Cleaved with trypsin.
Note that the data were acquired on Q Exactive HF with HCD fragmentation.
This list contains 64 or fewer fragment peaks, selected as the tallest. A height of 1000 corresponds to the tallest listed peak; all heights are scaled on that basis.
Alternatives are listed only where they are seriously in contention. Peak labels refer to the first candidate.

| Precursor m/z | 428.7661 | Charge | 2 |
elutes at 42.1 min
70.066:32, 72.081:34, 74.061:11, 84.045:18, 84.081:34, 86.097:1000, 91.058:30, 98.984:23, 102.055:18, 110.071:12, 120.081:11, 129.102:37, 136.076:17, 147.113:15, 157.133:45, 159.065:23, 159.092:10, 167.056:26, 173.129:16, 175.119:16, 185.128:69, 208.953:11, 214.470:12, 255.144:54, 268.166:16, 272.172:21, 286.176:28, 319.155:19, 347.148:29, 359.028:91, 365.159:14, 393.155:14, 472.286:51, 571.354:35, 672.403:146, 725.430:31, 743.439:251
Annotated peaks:
175.119  y1 +R
272.172  y2 +P
472.286  y4 +LS
571.354  y5 +V
672.403  y6 +T
743.439  y7 +A
185.128  b2 +IA
286.176  b3 +T
255.144  y2-NH3
725.430  y7-H2O
268.166  b3-H2O
157.133  a2
70.066  imm P
72.081  imm V
74.061  imm T
86.097  imm L/I
Proposed peptides: {"IATVLSPR": 0.65, "ITAVLSPR": 0.10}
The order of two neighbouring residues is in doubt.